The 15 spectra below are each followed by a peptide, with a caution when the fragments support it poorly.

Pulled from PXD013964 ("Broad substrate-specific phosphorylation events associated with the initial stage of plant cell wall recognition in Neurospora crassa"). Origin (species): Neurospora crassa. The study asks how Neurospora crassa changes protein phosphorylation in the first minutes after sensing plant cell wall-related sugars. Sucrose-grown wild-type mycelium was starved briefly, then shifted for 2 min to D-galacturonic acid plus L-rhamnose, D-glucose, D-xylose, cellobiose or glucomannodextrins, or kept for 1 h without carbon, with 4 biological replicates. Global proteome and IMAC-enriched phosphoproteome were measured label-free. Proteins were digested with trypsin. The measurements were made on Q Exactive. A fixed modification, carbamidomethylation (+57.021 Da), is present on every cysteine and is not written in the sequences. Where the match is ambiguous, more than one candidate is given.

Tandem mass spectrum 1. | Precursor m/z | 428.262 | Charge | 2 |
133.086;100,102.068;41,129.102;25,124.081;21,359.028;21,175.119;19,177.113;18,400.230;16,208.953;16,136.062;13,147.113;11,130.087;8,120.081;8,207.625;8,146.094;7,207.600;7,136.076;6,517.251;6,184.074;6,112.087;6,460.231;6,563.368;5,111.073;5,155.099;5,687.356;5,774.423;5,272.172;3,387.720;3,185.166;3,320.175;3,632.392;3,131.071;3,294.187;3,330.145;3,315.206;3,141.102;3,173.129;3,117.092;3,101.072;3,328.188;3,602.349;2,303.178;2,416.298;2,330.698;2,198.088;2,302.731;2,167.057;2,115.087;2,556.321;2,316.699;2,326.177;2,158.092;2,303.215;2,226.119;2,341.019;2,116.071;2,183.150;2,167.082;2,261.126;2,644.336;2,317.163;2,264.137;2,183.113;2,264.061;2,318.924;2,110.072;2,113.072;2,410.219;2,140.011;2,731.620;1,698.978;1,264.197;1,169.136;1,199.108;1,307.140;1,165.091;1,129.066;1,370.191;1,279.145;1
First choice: unknown

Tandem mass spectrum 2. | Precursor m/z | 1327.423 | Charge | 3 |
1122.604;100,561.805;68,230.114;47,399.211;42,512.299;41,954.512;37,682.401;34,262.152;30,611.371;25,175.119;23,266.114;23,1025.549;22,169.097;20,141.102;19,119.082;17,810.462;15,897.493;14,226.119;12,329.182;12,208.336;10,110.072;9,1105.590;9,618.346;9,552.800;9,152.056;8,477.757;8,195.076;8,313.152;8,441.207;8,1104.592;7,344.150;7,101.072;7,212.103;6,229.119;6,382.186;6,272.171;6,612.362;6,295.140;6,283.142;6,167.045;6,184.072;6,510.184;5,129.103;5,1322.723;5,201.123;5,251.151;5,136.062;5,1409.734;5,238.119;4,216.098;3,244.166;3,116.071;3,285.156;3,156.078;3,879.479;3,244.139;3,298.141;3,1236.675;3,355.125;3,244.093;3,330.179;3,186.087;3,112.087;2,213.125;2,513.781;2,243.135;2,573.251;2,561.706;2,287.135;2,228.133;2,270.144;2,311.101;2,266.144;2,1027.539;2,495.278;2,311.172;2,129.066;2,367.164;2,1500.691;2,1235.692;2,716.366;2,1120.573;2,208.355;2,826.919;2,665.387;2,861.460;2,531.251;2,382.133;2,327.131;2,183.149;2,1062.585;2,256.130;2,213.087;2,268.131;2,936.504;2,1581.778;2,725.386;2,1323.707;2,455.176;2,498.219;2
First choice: no confident match

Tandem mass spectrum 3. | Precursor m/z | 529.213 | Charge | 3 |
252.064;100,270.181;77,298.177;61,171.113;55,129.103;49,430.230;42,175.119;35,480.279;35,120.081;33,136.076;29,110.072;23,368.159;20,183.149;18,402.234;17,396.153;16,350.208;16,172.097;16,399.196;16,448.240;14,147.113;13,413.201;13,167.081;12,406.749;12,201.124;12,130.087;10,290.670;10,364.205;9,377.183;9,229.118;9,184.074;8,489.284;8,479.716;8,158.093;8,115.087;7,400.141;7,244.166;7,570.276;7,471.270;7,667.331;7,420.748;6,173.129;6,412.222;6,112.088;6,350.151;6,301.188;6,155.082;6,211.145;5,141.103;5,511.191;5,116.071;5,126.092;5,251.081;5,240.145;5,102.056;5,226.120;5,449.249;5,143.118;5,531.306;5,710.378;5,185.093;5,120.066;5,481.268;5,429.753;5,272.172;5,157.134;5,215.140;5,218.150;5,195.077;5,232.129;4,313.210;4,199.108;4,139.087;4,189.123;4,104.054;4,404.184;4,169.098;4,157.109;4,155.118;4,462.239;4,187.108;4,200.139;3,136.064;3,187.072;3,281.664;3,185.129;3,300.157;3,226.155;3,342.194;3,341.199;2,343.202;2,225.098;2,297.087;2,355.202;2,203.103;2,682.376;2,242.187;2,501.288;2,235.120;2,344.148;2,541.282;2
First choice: unassigned

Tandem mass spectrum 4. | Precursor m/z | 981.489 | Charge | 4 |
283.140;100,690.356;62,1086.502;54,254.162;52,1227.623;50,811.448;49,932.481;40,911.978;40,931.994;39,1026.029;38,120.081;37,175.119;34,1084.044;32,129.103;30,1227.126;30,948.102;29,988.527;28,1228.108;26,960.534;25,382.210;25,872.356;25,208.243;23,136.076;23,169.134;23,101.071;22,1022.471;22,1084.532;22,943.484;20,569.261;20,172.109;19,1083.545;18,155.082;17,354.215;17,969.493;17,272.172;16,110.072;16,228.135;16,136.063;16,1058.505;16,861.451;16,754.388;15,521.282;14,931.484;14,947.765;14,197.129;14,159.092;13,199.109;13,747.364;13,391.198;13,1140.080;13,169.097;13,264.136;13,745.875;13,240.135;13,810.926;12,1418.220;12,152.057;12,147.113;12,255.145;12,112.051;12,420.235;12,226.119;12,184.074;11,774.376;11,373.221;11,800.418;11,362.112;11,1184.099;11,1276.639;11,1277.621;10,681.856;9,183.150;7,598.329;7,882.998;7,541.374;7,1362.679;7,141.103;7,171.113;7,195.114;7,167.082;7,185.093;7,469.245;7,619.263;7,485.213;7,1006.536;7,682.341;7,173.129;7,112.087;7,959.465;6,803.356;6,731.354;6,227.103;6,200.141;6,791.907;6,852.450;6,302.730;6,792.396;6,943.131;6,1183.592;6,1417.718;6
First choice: not identified

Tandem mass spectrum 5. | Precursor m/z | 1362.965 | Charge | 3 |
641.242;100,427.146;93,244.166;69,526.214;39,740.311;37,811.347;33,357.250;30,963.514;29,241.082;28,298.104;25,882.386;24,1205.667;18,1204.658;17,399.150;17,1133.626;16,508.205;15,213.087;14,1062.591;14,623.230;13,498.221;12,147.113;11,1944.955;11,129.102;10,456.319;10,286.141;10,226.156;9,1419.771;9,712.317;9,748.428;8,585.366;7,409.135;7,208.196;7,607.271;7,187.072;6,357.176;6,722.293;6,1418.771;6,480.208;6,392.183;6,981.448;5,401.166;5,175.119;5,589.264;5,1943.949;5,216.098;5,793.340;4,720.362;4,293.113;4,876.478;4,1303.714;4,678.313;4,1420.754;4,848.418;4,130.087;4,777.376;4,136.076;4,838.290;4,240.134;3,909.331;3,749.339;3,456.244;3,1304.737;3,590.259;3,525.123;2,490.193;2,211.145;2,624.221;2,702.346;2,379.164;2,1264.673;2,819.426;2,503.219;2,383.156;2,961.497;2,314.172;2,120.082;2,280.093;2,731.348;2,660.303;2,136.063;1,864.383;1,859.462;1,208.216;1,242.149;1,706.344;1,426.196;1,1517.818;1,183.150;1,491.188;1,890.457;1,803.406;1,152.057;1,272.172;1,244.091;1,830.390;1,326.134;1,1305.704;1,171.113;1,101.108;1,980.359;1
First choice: unidentified

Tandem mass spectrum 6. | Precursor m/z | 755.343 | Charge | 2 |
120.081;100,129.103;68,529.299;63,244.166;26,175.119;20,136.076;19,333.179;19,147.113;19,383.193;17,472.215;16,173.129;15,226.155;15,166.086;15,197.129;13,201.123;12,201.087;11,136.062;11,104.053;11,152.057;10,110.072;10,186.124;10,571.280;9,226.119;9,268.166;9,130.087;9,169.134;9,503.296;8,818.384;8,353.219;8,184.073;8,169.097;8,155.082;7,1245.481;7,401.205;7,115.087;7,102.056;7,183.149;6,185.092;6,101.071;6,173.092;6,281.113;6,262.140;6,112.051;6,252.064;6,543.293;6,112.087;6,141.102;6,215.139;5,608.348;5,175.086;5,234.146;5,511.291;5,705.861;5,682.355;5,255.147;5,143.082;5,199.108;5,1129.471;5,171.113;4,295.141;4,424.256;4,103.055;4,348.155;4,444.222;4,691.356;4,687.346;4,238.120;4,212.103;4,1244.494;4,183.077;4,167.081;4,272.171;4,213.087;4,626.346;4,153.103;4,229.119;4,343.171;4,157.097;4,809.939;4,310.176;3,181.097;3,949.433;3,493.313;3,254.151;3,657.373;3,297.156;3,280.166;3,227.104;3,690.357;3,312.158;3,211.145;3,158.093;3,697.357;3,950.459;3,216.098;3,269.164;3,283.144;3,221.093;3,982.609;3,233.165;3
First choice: no reliable match

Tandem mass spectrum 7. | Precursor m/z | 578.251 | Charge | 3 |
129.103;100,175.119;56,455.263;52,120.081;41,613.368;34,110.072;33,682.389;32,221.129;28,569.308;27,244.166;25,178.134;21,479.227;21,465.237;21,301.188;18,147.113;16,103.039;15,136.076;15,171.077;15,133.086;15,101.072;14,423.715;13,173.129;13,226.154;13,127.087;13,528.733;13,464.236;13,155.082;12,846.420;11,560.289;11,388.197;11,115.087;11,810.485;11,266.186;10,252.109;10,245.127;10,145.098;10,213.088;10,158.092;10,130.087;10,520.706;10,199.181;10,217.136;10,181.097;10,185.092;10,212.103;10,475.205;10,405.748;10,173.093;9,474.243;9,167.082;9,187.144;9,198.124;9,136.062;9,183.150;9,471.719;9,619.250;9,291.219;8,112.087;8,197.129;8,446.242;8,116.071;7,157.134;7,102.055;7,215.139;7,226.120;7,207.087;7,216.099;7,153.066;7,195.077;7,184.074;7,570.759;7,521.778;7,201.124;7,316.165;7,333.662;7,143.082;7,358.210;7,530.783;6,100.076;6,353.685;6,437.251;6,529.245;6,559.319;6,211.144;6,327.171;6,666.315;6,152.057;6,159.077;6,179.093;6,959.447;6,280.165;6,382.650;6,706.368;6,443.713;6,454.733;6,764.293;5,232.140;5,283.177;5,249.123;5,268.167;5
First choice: none found

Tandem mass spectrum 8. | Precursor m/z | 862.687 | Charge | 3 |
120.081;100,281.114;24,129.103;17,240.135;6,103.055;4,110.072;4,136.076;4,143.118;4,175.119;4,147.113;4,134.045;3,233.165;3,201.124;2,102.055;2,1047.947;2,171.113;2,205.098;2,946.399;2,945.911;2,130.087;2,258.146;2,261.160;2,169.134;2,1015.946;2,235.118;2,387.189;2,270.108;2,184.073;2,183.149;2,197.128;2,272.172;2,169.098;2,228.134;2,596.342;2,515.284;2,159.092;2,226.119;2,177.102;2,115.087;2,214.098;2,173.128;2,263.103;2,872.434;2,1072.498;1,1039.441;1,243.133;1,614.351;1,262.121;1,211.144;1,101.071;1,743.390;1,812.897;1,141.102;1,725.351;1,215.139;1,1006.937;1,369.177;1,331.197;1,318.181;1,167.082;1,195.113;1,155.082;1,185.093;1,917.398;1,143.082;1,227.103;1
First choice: unidentified

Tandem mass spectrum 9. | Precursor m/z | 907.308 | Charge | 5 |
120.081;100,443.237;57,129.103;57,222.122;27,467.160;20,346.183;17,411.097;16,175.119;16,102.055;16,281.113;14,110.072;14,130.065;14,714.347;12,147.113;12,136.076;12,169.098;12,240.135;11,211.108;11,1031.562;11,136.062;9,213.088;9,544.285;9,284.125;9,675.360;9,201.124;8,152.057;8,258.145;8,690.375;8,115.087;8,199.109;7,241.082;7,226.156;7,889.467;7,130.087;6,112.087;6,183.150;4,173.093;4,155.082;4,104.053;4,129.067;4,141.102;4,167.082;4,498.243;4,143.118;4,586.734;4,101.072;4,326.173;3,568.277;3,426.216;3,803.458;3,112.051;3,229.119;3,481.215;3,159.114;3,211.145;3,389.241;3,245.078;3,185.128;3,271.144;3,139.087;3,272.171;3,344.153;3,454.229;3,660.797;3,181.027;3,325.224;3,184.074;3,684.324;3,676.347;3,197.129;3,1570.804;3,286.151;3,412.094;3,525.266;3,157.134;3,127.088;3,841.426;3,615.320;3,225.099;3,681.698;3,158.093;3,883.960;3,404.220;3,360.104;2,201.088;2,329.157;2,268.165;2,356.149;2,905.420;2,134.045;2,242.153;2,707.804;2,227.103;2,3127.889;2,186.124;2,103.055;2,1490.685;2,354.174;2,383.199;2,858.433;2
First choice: none found

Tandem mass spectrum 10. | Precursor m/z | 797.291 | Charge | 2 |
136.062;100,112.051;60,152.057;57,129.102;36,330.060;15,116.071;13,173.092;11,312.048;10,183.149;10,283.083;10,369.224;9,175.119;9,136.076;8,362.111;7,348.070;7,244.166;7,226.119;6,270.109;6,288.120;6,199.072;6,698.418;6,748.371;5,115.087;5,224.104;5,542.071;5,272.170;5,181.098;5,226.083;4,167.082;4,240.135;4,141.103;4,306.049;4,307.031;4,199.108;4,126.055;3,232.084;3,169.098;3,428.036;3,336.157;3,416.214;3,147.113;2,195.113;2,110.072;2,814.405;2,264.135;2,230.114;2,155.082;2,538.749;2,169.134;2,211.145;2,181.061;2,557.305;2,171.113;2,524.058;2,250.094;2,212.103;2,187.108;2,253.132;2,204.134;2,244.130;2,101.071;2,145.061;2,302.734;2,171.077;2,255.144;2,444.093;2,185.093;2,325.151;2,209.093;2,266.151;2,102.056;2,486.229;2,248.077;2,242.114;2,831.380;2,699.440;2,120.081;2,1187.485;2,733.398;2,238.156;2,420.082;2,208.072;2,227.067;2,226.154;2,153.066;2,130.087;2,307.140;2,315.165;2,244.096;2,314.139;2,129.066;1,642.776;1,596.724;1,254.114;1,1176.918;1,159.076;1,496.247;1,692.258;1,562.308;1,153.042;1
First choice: no confident match

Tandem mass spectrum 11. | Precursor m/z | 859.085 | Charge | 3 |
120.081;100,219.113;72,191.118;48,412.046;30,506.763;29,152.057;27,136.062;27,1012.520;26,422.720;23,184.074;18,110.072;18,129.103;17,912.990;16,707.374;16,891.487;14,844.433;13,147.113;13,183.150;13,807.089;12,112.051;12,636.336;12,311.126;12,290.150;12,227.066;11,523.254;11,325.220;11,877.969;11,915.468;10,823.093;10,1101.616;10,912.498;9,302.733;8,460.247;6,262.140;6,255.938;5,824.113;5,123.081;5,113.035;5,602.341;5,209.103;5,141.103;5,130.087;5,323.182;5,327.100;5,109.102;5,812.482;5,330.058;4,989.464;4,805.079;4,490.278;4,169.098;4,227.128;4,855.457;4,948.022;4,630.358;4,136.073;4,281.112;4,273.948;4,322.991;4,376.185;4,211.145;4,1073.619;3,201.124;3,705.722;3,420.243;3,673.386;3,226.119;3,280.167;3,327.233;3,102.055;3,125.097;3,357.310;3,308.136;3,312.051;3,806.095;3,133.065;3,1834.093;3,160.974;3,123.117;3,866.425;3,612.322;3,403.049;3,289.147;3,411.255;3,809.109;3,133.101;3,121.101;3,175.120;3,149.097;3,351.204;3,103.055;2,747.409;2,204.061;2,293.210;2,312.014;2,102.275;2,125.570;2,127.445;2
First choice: none found

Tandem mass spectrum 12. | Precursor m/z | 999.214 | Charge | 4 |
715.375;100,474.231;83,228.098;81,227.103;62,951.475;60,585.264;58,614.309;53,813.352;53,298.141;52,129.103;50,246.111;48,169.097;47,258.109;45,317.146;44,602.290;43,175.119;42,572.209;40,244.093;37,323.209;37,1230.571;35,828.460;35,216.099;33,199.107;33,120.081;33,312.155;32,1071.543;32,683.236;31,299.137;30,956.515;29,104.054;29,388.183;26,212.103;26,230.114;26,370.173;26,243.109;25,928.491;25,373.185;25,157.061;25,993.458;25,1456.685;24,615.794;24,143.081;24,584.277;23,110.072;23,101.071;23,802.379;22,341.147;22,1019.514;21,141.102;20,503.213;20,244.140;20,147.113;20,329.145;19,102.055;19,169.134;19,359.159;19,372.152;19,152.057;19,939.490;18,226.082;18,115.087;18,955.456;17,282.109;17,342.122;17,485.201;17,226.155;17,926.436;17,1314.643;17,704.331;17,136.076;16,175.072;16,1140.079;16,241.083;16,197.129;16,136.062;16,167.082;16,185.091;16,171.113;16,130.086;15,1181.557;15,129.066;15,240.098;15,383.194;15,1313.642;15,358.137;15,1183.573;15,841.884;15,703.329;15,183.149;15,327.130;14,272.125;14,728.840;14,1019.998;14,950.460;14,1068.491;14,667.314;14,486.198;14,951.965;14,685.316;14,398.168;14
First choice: TGSAETDAS(+79.97)NAVRFGRLTLDYTIDVPSCPPPSDFTR
Posterior probability: 10%
Alternatives: TGSAETDASNAVRFGRLT(+79.97)LDYTIDVPSCPPPSDFTR 10%; TGSAET(+79.97)DASNAVRFGRLTLDYTIDVPSCPPPSDFTR 5%
The doubt is over which residue is modified.
Marked peaks under the best match:
  175.119 y1
  926.436 y16++
  1183.573 y31+++
  246.111 b3
  317.146 b4
  704.331 y6-H2O
  802.379 y7-NH3
  728.840 y13-H2O++
  228.098 b3-H2O
  299.137 b4-H2O
  841.884 b16-H2O++
  102.055 imm. E
  120.081 imm. F
  136.076 imm. Y

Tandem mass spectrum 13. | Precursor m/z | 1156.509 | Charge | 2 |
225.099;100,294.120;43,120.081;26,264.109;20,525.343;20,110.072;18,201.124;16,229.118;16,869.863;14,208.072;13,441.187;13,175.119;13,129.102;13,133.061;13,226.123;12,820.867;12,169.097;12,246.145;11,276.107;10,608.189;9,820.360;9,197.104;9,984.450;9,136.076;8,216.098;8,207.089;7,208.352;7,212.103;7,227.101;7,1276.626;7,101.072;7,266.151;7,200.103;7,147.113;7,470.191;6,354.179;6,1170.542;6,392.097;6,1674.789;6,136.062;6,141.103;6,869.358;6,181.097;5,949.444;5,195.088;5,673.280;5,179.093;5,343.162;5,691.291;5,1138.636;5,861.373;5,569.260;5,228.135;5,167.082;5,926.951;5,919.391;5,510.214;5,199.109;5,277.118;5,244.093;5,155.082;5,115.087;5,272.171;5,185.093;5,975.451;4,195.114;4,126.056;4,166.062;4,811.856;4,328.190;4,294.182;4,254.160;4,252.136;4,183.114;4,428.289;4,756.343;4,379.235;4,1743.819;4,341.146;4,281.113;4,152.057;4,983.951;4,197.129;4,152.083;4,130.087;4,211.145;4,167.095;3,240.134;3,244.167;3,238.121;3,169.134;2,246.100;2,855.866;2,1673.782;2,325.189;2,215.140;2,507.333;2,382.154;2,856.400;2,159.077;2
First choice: unassigned

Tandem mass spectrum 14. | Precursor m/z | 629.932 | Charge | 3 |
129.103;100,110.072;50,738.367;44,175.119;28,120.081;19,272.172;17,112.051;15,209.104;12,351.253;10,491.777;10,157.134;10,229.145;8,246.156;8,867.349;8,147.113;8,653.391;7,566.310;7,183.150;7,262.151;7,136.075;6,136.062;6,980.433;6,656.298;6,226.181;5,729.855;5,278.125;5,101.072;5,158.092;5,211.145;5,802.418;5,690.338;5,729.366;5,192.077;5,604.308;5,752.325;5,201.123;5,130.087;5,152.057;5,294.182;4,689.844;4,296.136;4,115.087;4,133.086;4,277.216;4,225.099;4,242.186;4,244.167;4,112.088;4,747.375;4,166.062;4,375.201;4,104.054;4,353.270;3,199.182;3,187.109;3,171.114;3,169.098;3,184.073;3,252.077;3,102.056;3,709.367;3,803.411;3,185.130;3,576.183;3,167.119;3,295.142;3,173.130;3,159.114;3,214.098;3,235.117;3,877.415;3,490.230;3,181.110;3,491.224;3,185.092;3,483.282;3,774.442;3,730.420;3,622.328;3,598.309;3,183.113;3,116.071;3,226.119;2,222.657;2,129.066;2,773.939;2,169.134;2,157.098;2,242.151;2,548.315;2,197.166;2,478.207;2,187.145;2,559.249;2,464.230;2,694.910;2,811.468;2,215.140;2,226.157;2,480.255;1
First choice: not identified

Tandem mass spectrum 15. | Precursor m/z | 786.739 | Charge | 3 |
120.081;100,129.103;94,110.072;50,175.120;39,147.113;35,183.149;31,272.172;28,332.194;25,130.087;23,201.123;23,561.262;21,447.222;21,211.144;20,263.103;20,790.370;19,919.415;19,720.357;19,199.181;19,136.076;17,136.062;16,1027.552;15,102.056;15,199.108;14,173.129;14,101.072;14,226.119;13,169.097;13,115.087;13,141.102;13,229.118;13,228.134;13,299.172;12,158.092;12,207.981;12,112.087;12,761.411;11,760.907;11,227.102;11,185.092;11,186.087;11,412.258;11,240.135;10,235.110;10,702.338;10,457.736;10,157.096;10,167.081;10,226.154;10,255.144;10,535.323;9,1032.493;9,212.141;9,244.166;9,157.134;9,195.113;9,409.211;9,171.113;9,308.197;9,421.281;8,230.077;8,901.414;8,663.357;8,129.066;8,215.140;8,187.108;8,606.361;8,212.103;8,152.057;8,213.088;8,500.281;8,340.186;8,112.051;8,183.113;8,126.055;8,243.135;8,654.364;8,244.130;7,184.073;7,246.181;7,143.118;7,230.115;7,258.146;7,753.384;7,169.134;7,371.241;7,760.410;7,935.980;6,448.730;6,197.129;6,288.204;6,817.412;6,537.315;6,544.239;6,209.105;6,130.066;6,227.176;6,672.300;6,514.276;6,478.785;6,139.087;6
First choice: no reliable match